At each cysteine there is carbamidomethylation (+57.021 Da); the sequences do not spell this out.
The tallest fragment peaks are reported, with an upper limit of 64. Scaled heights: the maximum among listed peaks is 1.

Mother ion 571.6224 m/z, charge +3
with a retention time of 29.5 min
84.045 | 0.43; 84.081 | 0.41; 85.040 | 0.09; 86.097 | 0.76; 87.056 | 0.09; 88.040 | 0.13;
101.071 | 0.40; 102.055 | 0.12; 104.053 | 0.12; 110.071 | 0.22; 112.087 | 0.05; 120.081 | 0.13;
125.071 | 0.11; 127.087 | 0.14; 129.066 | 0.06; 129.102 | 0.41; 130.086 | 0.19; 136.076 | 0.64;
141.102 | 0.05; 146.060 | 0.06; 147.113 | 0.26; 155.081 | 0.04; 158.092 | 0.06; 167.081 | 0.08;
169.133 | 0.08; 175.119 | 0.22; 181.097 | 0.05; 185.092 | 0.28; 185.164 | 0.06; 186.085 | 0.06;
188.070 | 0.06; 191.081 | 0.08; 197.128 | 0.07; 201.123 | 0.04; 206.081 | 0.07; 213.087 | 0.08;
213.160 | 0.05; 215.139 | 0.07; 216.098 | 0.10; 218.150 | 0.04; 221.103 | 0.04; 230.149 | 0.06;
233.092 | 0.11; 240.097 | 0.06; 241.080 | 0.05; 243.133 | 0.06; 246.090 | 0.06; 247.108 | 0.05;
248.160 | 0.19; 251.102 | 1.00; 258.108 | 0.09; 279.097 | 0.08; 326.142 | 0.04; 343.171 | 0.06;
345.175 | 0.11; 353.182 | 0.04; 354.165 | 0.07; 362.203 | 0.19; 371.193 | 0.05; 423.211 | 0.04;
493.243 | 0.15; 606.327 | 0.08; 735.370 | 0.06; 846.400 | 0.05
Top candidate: DPPVM(+15.99)HITDLTTASAK
Match confidence: tentative, 60%
Observed mass: 1711.845 Da
Matched peaks: K-NH3 immonium (84.08), L/I immonium (86.10), a1 (88.04), M immonium (104.05), H immonium (110.07), y1-H2O (129.10), y1-NH3 (130.09), y1 (147.11), a2 (185.09), y2-NH3 (201.12), b2 (213.09), y2 (218.15)
Probably mixed in: DYQELMNTK (2+, m/z 571.26): y2 (248.16), b2 (279.10), y3 (362.20), y4 (493.24), y5 (606.33), y6 (735.37)

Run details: Digested with trypsin. Fragmentation technique: HCD.